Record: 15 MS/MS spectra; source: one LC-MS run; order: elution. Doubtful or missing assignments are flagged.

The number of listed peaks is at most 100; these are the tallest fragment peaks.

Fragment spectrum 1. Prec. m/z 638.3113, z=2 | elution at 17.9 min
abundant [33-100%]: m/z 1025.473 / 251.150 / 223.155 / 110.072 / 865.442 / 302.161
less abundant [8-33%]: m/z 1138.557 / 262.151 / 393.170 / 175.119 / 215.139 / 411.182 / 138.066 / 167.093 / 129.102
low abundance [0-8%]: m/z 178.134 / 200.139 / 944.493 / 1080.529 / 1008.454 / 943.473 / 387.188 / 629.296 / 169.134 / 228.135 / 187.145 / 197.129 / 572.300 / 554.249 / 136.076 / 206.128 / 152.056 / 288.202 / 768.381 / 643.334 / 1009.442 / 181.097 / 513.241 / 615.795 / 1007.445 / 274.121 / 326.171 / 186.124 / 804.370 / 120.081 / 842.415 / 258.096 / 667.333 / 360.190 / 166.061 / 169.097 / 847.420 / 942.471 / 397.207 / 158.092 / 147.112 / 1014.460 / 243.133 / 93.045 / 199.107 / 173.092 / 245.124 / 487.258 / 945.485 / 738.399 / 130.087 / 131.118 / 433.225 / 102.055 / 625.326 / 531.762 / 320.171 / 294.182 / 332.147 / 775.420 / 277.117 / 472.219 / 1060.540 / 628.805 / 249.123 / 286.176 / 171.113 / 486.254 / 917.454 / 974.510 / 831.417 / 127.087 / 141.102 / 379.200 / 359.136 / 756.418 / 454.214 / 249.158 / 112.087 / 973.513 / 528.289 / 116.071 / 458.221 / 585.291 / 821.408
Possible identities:
#1 HLC[Carbamidomethyl]PTLYESR, 99%
Elemental formula: C55H86N16O17S
Peak annotations: 1025.473 y8; 251.150 b2; 223.155 a2; 110.072 Imm-H; 865.442 y7; 1138.557 y9; 262.151 y2; 393.170 b3-18; 175.119 y1; 215.139 internal-TL; 411.182 b3; 1008.454 y8-17; 187.145 internal-TL-28; 197.129 internal-TL-18; 136.076 Imm-Y; 768.381 y6; 181.097 internal-PT-18; 513.241 y8^2; 274.121 internal-LC[Carbamidomethyl]; 158.092 y1-17; 199.107 internal-PT; 245.124 y2-17; 433.225 y7^2; 102.055 Imm-E; 472.219 internal-LC[Carbamidomethyl]PT; 171.113 internal-PT-28; 359.136 internal-C[Carbamidomethyl]PT; 112.087 Imm-R-17

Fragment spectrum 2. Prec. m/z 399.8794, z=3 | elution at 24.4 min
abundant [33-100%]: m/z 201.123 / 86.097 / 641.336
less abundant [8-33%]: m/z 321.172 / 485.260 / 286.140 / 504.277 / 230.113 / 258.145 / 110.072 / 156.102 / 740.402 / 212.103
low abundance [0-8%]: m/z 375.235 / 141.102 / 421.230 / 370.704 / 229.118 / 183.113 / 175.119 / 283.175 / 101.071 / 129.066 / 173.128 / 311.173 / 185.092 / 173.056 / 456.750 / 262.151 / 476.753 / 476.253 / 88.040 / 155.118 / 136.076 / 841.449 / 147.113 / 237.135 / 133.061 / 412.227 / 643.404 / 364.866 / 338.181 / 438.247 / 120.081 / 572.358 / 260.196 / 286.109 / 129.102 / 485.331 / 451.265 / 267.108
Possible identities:
#1 DIGATVHELSR, 99%
Elemental formula: C50H84N16O18
Peak annotations: 201.123 a2; 86.097 Imm-L/I; 641.336 y5; 321.172 y5^2; 485.260 y9^2; 286.140 b3; 504.277 y4; 230.113 internal-GAT; 258.145 a3; 110.072 Imm-H; 740.402 y6; 212.103 internal-GAT-18; 375.235 y3; 421.230 y7^2; 370.704 y6^2; 229.118 b2; 175.119 y1; 101.071 internal-GA-28; 129.066 internal-GA; 456.750 y8^2; 262.151 y2; 476.753 y9-18^2 isotope; 476.253 y9-18^2; 88.040 a1; 841.449 y7; 237.135 internal-VH; 412.227 y7-18^2; 338.181 internal-TVH; 267.108 internal-HE

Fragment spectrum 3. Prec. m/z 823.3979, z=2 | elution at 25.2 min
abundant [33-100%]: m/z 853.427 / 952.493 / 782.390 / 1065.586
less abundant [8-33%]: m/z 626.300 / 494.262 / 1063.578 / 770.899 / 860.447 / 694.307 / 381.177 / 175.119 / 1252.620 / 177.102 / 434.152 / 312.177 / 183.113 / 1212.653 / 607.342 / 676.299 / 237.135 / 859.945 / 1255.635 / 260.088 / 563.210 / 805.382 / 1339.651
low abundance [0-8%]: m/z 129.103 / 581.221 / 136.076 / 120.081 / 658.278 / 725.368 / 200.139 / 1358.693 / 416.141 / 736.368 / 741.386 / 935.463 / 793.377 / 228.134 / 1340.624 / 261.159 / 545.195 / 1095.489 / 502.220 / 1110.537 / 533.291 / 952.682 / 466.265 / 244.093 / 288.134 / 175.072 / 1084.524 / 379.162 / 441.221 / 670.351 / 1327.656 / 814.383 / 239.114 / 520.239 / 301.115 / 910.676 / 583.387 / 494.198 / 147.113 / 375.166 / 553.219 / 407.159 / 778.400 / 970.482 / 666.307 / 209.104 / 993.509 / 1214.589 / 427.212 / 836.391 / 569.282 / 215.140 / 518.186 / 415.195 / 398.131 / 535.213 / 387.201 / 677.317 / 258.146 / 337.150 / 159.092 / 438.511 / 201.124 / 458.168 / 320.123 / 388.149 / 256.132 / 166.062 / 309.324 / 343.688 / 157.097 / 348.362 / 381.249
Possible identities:
#1 SSSGDFLVAGVGQEHR, 99%
Elemental formula: C69H108N22O25
Peak annotations: 853.427 y8; 952.493 y9; 782.390 y7; 1065.586 y10; 626.300 y5; 694.307 b7; 175.119 y1; 434.152 b5; 312.177 y2; 1212.653 y11; 676.299 b7-18; 260.088 internal-SGD; 563.210 b6-18; 129.103 internal-GV-28; 581.221 b6; 120.081 Imm-F; 725.368 y6; 416.141 b5-18; 736.368 y14^2; 935.463 y9-17; 793.377 b8; 228.134 internal-VAG; 261.159 internal-FL; 533.291 y10^2; 244.093 b3-18; 175.072 b2; 441.221 y3; 814.383 precursor-18^2; 301.115 b4-18; 407.159 internal-SGDF; 666.307 a7; 427.212 y8^2; 836.391 y8-17; 569.282 y4; 320.123 internal-GDF; 157.097 internal-GV

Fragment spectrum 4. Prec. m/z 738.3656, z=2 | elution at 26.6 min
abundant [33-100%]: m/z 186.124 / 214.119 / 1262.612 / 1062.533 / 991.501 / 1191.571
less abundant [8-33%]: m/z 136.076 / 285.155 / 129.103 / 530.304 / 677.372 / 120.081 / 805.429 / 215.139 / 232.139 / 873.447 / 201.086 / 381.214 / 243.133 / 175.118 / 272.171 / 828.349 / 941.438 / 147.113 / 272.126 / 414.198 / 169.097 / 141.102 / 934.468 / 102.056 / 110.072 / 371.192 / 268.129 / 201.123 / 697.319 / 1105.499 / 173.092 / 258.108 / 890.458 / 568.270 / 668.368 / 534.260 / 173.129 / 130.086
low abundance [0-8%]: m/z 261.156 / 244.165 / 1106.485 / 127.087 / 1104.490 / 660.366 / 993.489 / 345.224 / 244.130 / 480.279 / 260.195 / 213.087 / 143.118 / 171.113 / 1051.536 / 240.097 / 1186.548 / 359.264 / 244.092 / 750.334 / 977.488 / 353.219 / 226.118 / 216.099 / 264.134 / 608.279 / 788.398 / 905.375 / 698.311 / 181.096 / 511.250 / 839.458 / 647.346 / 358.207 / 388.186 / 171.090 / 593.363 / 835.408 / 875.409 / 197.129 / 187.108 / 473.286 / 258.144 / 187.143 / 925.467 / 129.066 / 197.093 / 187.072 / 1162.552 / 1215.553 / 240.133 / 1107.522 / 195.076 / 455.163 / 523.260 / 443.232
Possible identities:
#1 NVAEAGEQFGQLGR, 99%
Elemental formula: C62H98N20O22
Peak annotations: 186.124 a2; 214.119 b2; 1262.612 y12; 1062.533 y10; 991.501 y9; 1191.571 y11; 285.155 b3; 530.304 y5; 677.372 y6; 120.081 Imm-F; 805.429 y7; 232.139 y2; 201.086 internal-AE; 175.118 y1; 272.126 internal-AEA; 414.198 b4; 934.468 y8; 102.056 Imm-E; 371.192 internal-VAEA; 268.129 b3-17; 173.092 internal-AE-28; 258.108 internal-EQ; 345.224 y3; 143.118 internal-VA-28; 171.113 internal-VA; 240.097 internal-EQ-18; 788.398 y7-17; 473.286 y4; 129.066 internal-AG; 197.093 b2-17; 187.072 internal-GE; 523.260 y10-17^2

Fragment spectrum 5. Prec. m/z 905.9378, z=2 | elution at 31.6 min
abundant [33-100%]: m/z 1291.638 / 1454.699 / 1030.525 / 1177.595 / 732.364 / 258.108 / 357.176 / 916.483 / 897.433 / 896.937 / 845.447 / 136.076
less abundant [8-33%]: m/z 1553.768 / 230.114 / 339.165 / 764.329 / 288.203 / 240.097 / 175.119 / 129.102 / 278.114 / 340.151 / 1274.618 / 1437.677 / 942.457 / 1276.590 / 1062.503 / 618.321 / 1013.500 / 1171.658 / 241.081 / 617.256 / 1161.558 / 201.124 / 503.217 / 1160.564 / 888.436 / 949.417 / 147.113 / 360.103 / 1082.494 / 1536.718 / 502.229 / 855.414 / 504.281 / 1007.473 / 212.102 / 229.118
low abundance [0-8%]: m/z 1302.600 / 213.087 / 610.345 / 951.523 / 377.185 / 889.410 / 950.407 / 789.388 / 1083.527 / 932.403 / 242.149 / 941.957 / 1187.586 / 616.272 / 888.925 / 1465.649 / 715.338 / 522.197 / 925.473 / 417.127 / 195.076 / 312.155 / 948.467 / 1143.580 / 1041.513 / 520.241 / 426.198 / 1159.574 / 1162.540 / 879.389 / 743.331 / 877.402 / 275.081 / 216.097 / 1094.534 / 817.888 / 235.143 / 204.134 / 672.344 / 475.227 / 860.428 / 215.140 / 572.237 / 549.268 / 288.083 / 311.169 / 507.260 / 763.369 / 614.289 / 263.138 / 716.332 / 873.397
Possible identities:
#1 QEVYNFNAINNSEIR, 99%
Elemental formula: C78H119N23O27
Peak annotations: 1291.638 y11; 1454.699 y12; 1030.525 y9; 1177.595 y10; 732.364 y6; 258.108 b2; 357.176 b3; 916.483 y8; 897.433 precursor-17^2; 896.937 precursor-18^2; 845.447 y7; 136.076 Imm-Y; 1553.768 y13; 230.114 a2; 339.165 b3-18; 764.329 b6-17; 288.203 y2; 240.097 b2-18; 175.119 y1; 278.114 internal-YN; 340.151 b3-17; 1274.618 y11-17; 1437.677 y12-17; 618.321 y5; 1013.500 y9-17; 241.081 b2-17; 617.256 b5-17; 1161.558 y10-17 isotope; 201.124 internal-EV-28; 503.217 b4-17; 1160.564 y10-17; 502.229 b4-18; 504.281 y4; 229.118 internal-EV; 377.185 internal-VYN; 616.272 b5-18; 715.338 y6-17; 520.241 b4; 1159.574 y10-18; 235.143 internal-VY-28; 263.138 internal-VY

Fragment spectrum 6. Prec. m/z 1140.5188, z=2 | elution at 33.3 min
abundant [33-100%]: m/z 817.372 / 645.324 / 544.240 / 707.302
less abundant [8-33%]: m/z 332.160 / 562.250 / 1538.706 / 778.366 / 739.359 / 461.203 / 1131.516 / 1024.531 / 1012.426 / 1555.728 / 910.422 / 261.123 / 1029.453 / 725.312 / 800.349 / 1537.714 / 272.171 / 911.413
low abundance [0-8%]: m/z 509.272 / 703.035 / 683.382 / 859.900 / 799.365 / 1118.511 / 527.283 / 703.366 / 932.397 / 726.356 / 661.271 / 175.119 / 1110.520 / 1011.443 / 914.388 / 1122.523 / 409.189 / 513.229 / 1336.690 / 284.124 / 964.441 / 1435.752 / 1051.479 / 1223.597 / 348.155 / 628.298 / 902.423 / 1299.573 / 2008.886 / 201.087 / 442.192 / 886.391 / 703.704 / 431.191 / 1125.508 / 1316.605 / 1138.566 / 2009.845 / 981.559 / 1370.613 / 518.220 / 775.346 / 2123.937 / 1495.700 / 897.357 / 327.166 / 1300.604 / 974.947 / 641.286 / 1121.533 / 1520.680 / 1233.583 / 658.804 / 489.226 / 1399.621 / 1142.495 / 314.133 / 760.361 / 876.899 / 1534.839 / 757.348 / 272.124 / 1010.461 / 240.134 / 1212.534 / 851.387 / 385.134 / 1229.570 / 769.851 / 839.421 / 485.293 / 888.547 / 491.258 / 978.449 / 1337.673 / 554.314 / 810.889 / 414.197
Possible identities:
#1 [Carbamyl]-AFAETYPAASSLPNGDC[Carbamidomethyl]GRPR, 90%
Elemental formula: C96H146N30O33S
Peak annotations: 817.372 y7; 645.324 y5; 332.160 internal-YPA; 1131.516 precursor-18^2; 800.349 y7-17; 1537.714 y15-17; 272.171 y2; 799.365 y7-18; 527.283 internal-PAASSL; 175.119 y1; 1011.443 y9-17; 914.388 y8-17; 348.155 internal-FAE; 628.298 y5-17; 2008.886 b19; 327.166 internal-PAAS; 1010.461 y9-18; 240.134 internal-PAA; 485.293 y4; 414.197 internal-PAASS

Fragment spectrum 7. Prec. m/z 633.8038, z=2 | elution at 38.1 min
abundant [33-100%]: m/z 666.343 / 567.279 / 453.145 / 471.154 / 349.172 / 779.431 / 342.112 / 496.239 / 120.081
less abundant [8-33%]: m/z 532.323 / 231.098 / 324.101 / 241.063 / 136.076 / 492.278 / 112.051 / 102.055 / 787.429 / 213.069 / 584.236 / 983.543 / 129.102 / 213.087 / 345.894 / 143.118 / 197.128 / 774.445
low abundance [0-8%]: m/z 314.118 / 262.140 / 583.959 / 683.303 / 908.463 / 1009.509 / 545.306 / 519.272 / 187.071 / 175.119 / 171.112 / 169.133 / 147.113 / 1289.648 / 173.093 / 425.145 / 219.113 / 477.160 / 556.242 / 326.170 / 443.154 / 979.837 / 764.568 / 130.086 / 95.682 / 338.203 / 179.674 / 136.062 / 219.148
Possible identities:
#1 C[Carbamidomethyl]PTEIVAFSDK, 99%
Elemental formula: C55H87N13O19S
Peak annotations: 666.343 y6; 567.279 y5; 349.172 y3; 779.431 y7; 496.239 y4; 120.081 Imm-F; 102.055 Imm-E; 129.102 y1-18; 262.140 y2; 908.463 y8; 1009.509 y9; 147.113 y1; 130.086 y1-17

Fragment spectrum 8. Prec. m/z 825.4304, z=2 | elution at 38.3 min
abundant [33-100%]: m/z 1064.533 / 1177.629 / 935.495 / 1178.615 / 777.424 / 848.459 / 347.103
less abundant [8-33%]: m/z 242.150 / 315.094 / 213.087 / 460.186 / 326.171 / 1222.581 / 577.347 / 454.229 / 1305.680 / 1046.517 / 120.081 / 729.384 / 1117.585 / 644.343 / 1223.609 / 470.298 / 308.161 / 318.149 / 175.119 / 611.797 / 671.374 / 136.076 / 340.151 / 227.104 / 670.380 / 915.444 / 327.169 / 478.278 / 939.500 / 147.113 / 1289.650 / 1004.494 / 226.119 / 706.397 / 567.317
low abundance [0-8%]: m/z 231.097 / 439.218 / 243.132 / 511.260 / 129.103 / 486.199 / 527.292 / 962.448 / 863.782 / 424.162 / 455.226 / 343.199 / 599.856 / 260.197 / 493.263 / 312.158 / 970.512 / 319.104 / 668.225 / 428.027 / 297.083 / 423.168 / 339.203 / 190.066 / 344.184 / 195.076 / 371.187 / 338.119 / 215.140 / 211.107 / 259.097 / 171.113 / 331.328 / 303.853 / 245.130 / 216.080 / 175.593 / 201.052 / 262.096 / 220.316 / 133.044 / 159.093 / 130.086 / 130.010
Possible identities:
#1 ETLQLESAAEVGFVR with an M+1 precursor, 90%
Elemental formula: C72H117N19O25
Peak annotations: 1064.533 y10; 1177.629 y11; 935.495 y9; 777.424 y7; 848.459 y8; 242.150 internal-LQ; 213.087 b2-18; 326.171 b3-18; 577.347 y5; 454.229 b4-18; 1305.680 y12; 1046.517 y10-18; 120.081 Imm-F; 644.343 y12-18^2; 175.119 y1; 478.278 y4; 706.397 y6; 567.317 b5-18; 231.097 b2; 243.132 internal-LE; 343.199 internal-TLQ; 344.184 b3; 215.140 internal-TL

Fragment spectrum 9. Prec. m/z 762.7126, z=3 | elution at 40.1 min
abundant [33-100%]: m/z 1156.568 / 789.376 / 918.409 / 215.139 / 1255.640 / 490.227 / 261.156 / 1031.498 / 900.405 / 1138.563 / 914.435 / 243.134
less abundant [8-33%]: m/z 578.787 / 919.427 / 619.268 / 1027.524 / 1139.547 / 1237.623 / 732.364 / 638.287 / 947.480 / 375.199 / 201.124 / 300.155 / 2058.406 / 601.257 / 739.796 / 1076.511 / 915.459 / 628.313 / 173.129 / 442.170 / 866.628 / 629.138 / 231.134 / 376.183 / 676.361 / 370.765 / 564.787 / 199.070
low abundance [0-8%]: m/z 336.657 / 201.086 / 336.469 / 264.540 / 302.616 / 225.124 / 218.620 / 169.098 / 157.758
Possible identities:
#1 ELYLSHNGIEVIEGLEN[Deamidated]NNK, 50%
#2 ELYLSHNGIEVIEGLENN[Deamidated]NK, 45%
Too few site-determining ions to place the modification firmly.
Peak annotations (best match): 1156.568 b10; 789.376 y7; 918.409 y8; 215.139 a2; 1255.640 b11; 490.227 y4; 261.156 y2; 1031.498 y9; 900.405 y8-18; 1138.563 b10-18; 914.435 b8; 243.134 b2; 578.787 b10^2; 619.268 y5; 1027.524 b9; 1139.547 b10-17; 1237.623 b11-18; 732.364 y6; 947.480 b17-18^2; 375.199 y3; 201.124 internal-LS; 300.155 internal-GIE; 601.257 y5-18; 628.313 b11^2; 173.129 internal-LS-28; 676.361 b12-17^2; 225.124 b2-18

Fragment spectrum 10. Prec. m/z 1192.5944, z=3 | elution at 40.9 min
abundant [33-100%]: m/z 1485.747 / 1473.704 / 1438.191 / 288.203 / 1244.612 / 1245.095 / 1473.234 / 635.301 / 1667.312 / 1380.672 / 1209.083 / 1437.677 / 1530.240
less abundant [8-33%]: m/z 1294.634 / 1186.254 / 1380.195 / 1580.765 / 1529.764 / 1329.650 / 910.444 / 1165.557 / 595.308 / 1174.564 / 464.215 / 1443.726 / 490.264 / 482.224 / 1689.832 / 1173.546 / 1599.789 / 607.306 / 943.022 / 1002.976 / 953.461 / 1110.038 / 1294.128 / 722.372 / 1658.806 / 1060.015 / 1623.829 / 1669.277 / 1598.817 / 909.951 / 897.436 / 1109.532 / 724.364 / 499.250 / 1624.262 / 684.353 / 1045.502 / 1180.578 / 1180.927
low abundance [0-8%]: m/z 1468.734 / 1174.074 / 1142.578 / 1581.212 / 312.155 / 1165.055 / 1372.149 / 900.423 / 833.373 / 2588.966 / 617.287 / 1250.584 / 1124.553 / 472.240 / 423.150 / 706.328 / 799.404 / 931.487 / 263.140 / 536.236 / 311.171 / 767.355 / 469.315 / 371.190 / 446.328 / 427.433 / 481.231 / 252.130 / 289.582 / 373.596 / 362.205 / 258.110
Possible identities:
#1 QISSTLADTAVAAQVNGEPYDLERPLETDSDLR with an M+1 precursor, 90%
Elemental formula: C151H244N42O58
Peak annotations: 1485.747 b28^2; 1438.191 y26^2 isotope; 288.203 y2; 1244.612 y22^2; 1473.234 y27^2; 1667.312 y31^2; 1209.083 y21^2; 1437.677 y26^2; 1294.634 y23^2 isotope; 1186.254 precursor-18^3; 1380.195 y25^2; 1529.764 y28^2; 1329.650 y24^2; 910.444 y15^2 isotope; 1165.557 y20-17^2 isotope; 1443.726 y12; 490.264 y4; 1173.546 y20^2; 1002.976 y17^2; 1110.038 y19^2 isotope; 1294.128 y23^2; 722.372 y12^2; 1658.806 y31-17^2; 1060.015 y18^2; 909.951 y15^2; 1109.532 y19^2; 499.250 b5-18; 684.353 b7-17; 1045.502 y9; 312.155 b3-17; 1165.055 y20-17^2; 900.423 b9-17; 706.328 y6; 311.171 b3-18

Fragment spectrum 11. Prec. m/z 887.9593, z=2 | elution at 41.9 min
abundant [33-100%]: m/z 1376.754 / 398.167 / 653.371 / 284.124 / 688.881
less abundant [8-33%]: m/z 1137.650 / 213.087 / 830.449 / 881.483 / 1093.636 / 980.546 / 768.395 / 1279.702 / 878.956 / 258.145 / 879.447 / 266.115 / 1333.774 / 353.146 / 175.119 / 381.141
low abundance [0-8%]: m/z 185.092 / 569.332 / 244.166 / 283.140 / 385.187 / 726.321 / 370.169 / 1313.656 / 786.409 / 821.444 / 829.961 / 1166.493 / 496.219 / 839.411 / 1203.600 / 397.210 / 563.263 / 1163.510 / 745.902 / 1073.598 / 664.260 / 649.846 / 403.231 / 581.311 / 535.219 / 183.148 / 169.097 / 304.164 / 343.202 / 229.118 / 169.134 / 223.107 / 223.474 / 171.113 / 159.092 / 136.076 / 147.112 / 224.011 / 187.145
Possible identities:
#1 DPANPGELVLDHIVER with an M+1 precursor, 90%
Elemental formula: C77H124N22O26
Peak annotations: 1376.754 y12; 398.167 b4; 653.371 y5; 284.124 b3; 688.881 y12^2; 213.087 b2; 881.483 y7; 1093.636 y9; 980.546 y8; 768.395 y6; 1279.702 y11; 266.115 b3-18; 175.119 y1; 381.141 b4-17; 185.092 a2; 283.140 internal-PAN; 370.169 a4; 397.210 internal-PGEL; 745.902 y13^2; 664.260 b7-17; 403.231 y3; 535.219 b6-17; 169.097 internal-PA; 304.164 y2; 229.118 internal-LD

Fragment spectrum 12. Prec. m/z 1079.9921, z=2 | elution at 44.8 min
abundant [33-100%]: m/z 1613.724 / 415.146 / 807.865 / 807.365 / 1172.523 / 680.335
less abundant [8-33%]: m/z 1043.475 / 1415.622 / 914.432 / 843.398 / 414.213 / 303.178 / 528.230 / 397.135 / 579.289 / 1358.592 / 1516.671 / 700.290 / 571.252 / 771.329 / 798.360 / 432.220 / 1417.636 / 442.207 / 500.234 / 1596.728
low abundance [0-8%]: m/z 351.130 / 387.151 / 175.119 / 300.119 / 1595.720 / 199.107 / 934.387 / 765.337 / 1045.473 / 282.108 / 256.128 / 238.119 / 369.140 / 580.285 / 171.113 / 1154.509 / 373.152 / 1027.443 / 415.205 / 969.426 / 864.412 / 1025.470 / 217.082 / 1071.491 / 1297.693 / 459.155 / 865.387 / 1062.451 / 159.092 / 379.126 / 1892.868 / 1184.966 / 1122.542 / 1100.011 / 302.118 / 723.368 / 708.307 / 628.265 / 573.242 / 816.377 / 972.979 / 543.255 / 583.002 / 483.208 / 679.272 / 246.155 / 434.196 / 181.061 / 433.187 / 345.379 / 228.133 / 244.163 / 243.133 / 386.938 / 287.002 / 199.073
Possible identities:
#1 Q[Deamidated]STDLPTGWEEAYTFEGAR, 65%
#2 QSTDLPTGWEEAYTFEGAR with an M+1 precursor, 20%
A deamidated peptide is hard to tell from a heavier isotope of the unmodified one.
Peak annotations (best match): 1613.724 y14; 415.146 b4-18; 807.865 y14^2 isotope; 807.365 y14^2; 1172.523 y10; 680.335 y6; 1043.475 y9; 1415.622 y12; 914.432 y8; 843.398 y7; 414.213 y4-18; 303.178 y3; 528.230 b5-18; 579.289 y5; 1358.592 y11; 1516.671 y13; 700.290 internal-PTGWEE; 571.252 internal-PTGWE; 798.360 y14-18^2; 432.220 y4; 442.207 internal-PTGW; 1596.728 y14-18 isotope; 175.119 y1; 300.119 b3-18; 1595.720 y14-18; 199.107 internal-PT; 256.128 internal-PTG; 238.119 internal-PTG-18; 171.113 internal-PT-28; 1154.509 y10-18; 373.152 internal-GWE; 969.426 b9-18; 1025.470 y9-18; 217.082 b2; 159.092 Imm-W; 708.307 y12^2; 246.155 y2; 199.073 b2-18

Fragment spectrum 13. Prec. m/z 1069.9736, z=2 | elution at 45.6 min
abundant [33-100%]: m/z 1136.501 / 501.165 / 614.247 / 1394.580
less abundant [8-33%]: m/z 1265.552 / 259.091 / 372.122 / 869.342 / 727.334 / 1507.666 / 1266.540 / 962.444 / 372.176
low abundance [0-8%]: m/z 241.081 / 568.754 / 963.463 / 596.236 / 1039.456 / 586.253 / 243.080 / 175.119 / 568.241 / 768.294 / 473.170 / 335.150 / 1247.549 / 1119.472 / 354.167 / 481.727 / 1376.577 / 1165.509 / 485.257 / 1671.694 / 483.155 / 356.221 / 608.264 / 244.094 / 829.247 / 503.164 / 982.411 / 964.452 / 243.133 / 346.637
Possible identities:
#1 QMEELIEEPGLTC[Carbamidomethyl]C[Carbamidomethyl]IC[Carbamidomethyl]R with an M+1 precursor, 85%
Elemental formula: C86H144N24O31S4
Peak annotations: 1136.501 y9; 501.165 b4-17; 614.247 b5-17; 1394.580 y11; 1265.552 y10; 259.091 internal-EE; 372.122 b3-17; 869.342 y6; 727.334 b6-17; 1507.666 y12; 372.176 internal-EEL; 241.081 internal-EE-18; 568.754 y9^2; 1039.456 y8; 243.080 b2-17; 175.119 y1; 768.294 y5; 335.150 y2; 1247.549 y10-18; 1119.472 y9-17; 354.167 internal-EEL-18; 1376.577 y11-18; 485.257 internal-EELI; 608.264 y4; 982.411 y7; 243.133 internal-EL

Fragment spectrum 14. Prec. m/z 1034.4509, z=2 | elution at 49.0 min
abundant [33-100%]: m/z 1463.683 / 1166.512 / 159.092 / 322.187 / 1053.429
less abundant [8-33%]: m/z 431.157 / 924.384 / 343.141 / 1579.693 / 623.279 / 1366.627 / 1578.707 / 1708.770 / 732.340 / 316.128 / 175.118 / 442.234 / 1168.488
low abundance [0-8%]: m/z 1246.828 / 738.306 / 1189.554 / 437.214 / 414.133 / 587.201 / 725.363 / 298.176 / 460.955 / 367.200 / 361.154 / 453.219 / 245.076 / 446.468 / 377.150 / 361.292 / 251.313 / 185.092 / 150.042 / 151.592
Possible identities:
#1 SSWEDPSLLEWDADDFR, 99%
Elemental formula: C92H126N22O33
Peak annotations: 1463.683 y12; 1166.512 y9; 159.092 Imm-W; 322.187 y2; 1053.429 y8; 431.157 internal-WED; 924.384 y7; 343.141 b3-18; 623.279 y5; 1366.627 y11; 1578.707 y13; 732.340 y12^2; 316.128 internal-WE; 175.118 y1; 738.306 y6; 437.214 y3; 298.176 internal-PSL; 361.154 b3; 245.076 internal-ED; 185.092 internal-PS

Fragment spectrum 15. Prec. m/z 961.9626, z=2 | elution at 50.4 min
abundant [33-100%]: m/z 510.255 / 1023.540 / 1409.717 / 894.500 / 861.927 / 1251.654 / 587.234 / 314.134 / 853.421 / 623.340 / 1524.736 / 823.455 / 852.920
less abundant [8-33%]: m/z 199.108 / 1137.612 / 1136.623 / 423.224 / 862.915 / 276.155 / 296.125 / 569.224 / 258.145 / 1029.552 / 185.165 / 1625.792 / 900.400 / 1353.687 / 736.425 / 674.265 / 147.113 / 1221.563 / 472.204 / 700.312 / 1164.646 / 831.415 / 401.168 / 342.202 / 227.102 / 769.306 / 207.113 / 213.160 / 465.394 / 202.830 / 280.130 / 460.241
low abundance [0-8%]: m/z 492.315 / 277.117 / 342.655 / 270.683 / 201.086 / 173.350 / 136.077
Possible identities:
#1 [Acetyl]-ASPTDGTDLEASLLSFEK, 99%
Elemental formula: C83H131N19O33
Peak annotations: 510.255 y4; 1023.540 y9; 1409.717 y13; 894.500 y8; 861.927 y16^2; 1251.654 y11; 587.234 internal-PTDGTD; 314.134 internal-PTD; 853.421 y16-17^2; 623.340 y5; 1524.736 y14; 823.455 y7; 852.920 y16-18^2; 199.108 internal-PT; 1136.623 y10; 423.224 y3; 276.155 y2; 296.125 internal-PTD-18; 258.145 y2-18; 1625.792 y15; 900.400 b9; 736.425 y6; 147.113 y1; 472.204 internal-PTDGT; 401.168 internal-SPTD; 769.306 b8-18; 280.130 b3-18; 277.117 internal-FE; 201.086 b2

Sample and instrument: Sample species: Homo sapiens. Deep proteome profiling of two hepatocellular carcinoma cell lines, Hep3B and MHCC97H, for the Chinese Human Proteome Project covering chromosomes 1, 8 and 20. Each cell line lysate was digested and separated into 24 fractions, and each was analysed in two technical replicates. Recorded for this sample: run type: fraction series; strain: Hep3B; material: cells; health: hepatocellular carcinoma; method: Q Exactive, data-dependent LC-MS/MS; fraction: fraction 2. Fragmented by HCD.